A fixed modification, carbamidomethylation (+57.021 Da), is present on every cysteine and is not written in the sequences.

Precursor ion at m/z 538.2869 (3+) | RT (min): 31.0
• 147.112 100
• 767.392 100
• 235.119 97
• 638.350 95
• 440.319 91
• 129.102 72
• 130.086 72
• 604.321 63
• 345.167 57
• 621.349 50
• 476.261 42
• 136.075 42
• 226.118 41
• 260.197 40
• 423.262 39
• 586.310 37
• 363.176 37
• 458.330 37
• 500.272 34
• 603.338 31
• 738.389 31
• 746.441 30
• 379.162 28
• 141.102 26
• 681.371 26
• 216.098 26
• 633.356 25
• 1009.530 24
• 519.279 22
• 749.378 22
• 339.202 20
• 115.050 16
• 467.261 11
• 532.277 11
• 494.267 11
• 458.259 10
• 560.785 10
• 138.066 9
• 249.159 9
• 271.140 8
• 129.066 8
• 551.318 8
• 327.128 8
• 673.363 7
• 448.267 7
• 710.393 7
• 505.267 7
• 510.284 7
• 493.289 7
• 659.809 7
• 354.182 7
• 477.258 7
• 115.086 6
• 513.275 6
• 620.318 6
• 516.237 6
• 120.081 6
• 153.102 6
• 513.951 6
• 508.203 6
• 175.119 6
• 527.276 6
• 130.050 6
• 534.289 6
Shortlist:
1. HPQIQK[GG]ESQYIK [99%]
Mods: a diglycine remnant of ubiquitin on K6
Chemical formula: C71H113N21O22
Calculated mass: 1611.8369 Da
Precursor error: +1.2 ppm
Matched intensity: 67%
From protein: Amyloid beta A4 precursor protein-binding family B member 1-interacting protein (Apbb1ip, Q8R5A3)
Location: 389-400
Observed mass: 1611.839 Da
Annotation:
• 147.112 100 = y1
• 767.392 100 = y6
• 235.119 97 = b2
• 638.350 95 = y5
• 440.319 91 = ?
• 129.102 72 = y1-H2O
• 130.086 72 = y1-NH3
• 604.321 63 = b5
• 345.167 57 = b3-H2O
• 621.349 50 = ?
• 476.261 42 = b4
• 136.075 42 = immonium Y
• 226.118 41 = internal PQ
• 260.197 40 = y2
• 423.262 39 = y3
• 586.310 37 = b5-H2O
• 363.176 37 = b3
• 458.330 37 = ?
• 500.272 34 = ?
• 603.338 31 = ?
• 738.389 31 = y11++
• 746.441 30 = ?
• 379.162 28 = internal SQY
• 141.102 26 = ?
• 681.371 26 = ?
• 216.098 26 = internal SQ
• 633.356 25 = ?
• 1009.530 24 = y7
• 519.279 22 = ?
• 749.378 22 = y6-H2O
• 339.202 20 = internal PQI
• 115.050 16 = ?
• 467.261 11 = internal PQIQ
• 532.277 11 = precursor-H2O+++
• 494.267 11 = ?
• 458.259 10 = ?
• 560.785 10 = y8-NH3++
• 138.066 9 = ?
• 249.159 9 = ?
• 271.140 8 = ?
• 129.066 8 = ?
• 551.318 8 = y4
• 327.128 8 = ?
• 673.363 7 = ?
• 448.267 7 = a4
• 710.393 7 = ?
• 505.267 7 = y7++
• 510.284 7 = ?
• 493.289 7 = ?
• 659.809 7 = ?
• 354.182 7 = ?
• 477.258 7 = ?
• 115.086 6 = ?
• 513.275 6 = ?
• 620.318 6 = ?
• 516.237 6 = ?
• 120.081 6 = ?
• 153.102 6 = ?
• 513.951 6 = ?
• 508.203 6 = internal ESQY
• 175.119 6 = ?
• 527.276 6 = ?
• 130.050 6 = ?
• 534.289 6 = y4-NH3

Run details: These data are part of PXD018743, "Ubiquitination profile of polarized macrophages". Source organism: Mus musculus. The sample: material: macrophages; treatment: interleukin-4; extract: K-ε-GG ubiquitin remnant peptide enrichment. The digesting enzyme was trypsin. Which instrument and fragmentation? Q Exactive and HCD.